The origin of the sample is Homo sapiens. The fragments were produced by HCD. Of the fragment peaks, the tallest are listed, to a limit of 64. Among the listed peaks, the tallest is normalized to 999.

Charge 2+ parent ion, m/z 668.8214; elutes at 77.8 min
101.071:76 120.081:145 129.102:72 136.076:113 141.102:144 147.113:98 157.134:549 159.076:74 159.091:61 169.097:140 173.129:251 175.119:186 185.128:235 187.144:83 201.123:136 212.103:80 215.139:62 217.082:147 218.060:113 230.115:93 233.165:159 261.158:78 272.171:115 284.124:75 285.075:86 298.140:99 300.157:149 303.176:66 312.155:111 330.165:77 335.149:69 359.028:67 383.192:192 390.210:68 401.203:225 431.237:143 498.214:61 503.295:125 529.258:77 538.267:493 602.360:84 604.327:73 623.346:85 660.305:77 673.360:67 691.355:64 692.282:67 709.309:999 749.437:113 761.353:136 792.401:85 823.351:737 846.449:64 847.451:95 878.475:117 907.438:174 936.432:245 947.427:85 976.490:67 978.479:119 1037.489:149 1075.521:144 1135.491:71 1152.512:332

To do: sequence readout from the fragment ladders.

Converting the precursor at m/z 668.8214 (2+) to neutral mass gives 1335.628 Da.

y series | from C-terminus | start H2O + H+ (19.018):
y1 175.119: +156.101 = R
y2 335.149: +160.030 = C(+57.02)
y3 498.214: +163.065 = Y
y5 709.309: +211.095 = a gap that fits N + P (order open)
y6 823.351: +114.042 = N
y7 936.432: +113.081 = L/I
y8 1037.489: +101.057 = T
y9 1152.512: +115.023 = D
MH+ minus the last y ion: 184.12 = a gap that fits A + L/I (order open)

Stepping through the b ions from the N-terminus, beginning from a proton (1.007):
b2 185.128: +184.121 = a gap that fits A + L/I (order open)
b3 300.157: +115.029 = D
b4 401.203: +101.046 = T

Putting the steps together: (184.121 Da)DTLN(211.095 Da)YC(+57.02)R. This is not a full sequence. Mass does not tell L from I, so L stands for either.

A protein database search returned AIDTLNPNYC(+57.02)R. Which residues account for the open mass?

The gap of 184.121 is AI, calculated 184.121.
The gap of 211.095 is PN, calculated 211.096.
The whole peptide comes to 1335.624 Da, against 1335.628 measured.

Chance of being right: 0.99
Annotation: y1 (175.119), y2 (335.149), y3 (498.214), y5 (709.309), y6 (823.351), y7 (936.432), y8 (1037.489), y9 (1152.512), b2 (185.128), b3 (300.157), b4 (401.203), y5-NH3 (692.282), y9-NH3 (1135.491), b4-H2O (383.192), a2 (157.134), precursor-NH3++ (660.305), internal TL-CO (187.144), internal NP (212.103), internal TL (215.139), internal DT (217.082), internal IDT-H2O (312.155), internal IDT (330.165), immonium Y (136.076)